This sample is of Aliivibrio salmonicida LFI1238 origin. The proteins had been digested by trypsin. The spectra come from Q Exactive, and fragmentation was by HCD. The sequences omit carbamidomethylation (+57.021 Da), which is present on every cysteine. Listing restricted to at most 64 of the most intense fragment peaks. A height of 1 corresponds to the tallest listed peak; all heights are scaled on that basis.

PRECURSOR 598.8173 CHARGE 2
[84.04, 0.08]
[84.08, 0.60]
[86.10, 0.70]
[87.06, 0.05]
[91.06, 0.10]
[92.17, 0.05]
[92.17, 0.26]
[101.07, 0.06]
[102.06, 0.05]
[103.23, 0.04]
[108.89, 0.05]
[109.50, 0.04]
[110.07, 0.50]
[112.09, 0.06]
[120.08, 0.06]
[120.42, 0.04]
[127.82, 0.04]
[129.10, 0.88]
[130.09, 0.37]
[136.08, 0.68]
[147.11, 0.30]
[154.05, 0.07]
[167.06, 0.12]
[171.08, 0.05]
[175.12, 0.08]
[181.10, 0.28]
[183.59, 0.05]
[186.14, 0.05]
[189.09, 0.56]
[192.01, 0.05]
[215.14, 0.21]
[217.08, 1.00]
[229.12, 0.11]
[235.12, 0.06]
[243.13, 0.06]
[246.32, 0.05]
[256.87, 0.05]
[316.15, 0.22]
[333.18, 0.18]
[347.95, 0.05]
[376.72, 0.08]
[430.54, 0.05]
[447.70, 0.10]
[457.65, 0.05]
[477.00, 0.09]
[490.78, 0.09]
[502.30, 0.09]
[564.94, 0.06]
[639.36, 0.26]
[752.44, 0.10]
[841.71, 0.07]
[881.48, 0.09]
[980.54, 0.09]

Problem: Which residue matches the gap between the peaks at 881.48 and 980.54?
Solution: A residue mass of 99.07, that of valine (V), matches the observed gap of 99.06.

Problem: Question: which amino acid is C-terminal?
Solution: K, that is, lysine.

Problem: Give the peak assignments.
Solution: 147.11 y_1 | 502.30 y_4 | 639.36 y_5 | 752.44 y_6 | 376.72 y_6 2+ | 881.48 y_7 | 980.54 y_8 | 490.78 y_8 2+ | 217.08 b_2 | 316.15 b_3 | 129.10 y_1-H2O | 130.09 y_1-NH3 | 189.09 a_2 | 215.14 internal EL-CO | 229.12 internal EV | 243.13 internal EL | 84.04 Imm-E-H2O | 84.08 Imm-K-NH3 | 86.10 Imm-L/I | 87.06 Imm-N | 101.07 Imm-Q | 102.06 Imm-E | 110.07 Imm-H

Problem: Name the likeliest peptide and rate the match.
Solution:
- SEVELHNQLK [very high, 99%]

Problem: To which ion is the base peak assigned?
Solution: The ion b_2 gives the peak at m/z 217.08; it corresponds to the first 2 residues (SE), charge 1+.

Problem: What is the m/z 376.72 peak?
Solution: The peak at m/z 376.72 comes from y_6 2+, that is, the last 6 residues (LHNQLK), charge 2+.

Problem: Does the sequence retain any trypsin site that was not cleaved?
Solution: Zero.

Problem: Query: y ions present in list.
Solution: y1, y4, y5, y6, y7 and y8.